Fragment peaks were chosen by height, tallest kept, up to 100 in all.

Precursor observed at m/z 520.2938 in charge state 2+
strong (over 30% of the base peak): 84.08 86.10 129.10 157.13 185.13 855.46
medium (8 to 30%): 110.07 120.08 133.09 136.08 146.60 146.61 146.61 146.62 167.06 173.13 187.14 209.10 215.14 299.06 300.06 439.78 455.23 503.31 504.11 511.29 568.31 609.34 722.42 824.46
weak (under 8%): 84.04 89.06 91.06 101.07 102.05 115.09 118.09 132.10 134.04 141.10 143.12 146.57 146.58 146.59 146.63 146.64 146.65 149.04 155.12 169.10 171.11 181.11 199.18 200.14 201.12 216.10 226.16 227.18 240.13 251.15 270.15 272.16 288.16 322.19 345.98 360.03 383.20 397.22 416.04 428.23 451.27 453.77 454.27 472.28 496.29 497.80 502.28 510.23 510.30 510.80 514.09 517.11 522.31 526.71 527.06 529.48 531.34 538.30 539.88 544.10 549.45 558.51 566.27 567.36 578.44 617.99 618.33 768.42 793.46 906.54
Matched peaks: 134.04 = y1, 455.23 = y4, 568.31 = y5, 768.42 = y7, 855.46 = y8, 428.23 = y8++, 185.13 = b2, 272.16 = b3, 472.28 = b5, 722.42 = b7, 793.46 = b8, 906.54 = b9, 453.77 = b9++, 454.27 = b5-H2O, 567.36 = b6-H2O, 157.13 = a2, 511.29 = p-H2O++, 270.15 = int LSS-H2O, 288.16 = int LSS, 322.19 = int IHA, 451.27 = int SLIH, 86.10 = immonium L/I, 110.07 = immonium H
Leading candidate: ALSSLIHALD
Chance of being right: 0.99
PTMs: none; Formula: C46H78N12O15; Calculated monoisotopic mass: 1038.5710 Da; Matched intensity: 37%; Bond coverage: 7 of 9; Protein match: X-ray repair cross-complementing protein 5 (XRCC5, P13010); Residues: 376-385; Organism: Homo sapiens; Order not shown by the fragments: A1-L2, S4-L5

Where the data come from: The sample was obtained from Homo sapiens. Recorded for this sample: run type: fraction series; strain: SK-N-MC expressing HLA-A*02:01; material: cells; health: Ewing sarcoma; treatment: interferon gamma; dose: 100 IU/mL; time: 24 h; extract: HLA class I peptides (bb7.2 immunoprecipitation); fraction: 8. No protease digestion was performed before the peptides were measured. The instrument in this experiment was Orbitrap Fusion; ions were fragmented by HCD.